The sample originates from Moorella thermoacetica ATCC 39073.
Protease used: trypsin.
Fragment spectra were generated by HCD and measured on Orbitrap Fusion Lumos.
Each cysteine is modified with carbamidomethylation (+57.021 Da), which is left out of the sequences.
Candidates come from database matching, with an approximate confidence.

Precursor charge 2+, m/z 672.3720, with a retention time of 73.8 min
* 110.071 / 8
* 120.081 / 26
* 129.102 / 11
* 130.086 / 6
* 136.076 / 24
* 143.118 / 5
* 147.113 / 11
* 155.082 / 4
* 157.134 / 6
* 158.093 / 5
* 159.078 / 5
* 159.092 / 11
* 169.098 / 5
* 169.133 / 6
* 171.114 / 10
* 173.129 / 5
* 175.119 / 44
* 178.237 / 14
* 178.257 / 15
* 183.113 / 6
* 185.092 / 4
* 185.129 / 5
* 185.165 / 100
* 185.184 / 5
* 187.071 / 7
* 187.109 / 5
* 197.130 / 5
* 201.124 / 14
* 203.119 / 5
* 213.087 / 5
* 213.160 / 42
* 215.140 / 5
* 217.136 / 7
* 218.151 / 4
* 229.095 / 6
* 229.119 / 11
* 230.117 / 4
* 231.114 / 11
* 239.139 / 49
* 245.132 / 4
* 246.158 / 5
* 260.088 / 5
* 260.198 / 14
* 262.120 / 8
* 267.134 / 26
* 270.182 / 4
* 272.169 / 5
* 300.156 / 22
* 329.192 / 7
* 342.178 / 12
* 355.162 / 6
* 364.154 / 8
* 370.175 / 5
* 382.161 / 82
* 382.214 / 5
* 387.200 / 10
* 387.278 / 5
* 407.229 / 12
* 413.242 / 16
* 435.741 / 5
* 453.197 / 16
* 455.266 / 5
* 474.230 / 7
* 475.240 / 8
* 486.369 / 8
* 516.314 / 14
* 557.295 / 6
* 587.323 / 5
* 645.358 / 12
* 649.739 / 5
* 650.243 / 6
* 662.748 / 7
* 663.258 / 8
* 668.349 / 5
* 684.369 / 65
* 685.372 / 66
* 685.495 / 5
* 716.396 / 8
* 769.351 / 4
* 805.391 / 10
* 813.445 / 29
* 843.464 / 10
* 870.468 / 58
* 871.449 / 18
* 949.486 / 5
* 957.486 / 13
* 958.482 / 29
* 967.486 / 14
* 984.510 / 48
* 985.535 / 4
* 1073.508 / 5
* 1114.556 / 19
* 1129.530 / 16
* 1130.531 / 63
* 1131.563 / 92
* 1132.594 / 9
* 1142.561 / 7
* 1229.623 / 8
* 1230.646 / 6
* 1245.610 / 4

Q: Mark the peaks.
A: 185.17 is a2, 1131.56 is y10, 870.47 is y8, 984.51 is y9, 175.12 is y1, 213.16 is b2, 813.45 is y7, 120.08 is F immonium, 1114.56 is y10-NH3, 967.49 is y9-NH3, 516.31 is y4, 957.49 is b9, 645.36 is y5, 407.23 is y7 2+, 716.40 is y6, 1230.65 is y11, 557.30 is y10-H2O 2+, 355.16 is internal GPAE, 158.09 is y1-NH3, 435.74 is y8 2+, 387.28 is y3

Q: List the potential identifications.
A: LVFNGPAEELVR
Confidence: 99%
Likely also present: LVGDSWPLSPDR (2+), giving 270.18 is b3, 387.20 is y3, 474.23 is y4, 684.37 is y6, 1129.53 is y10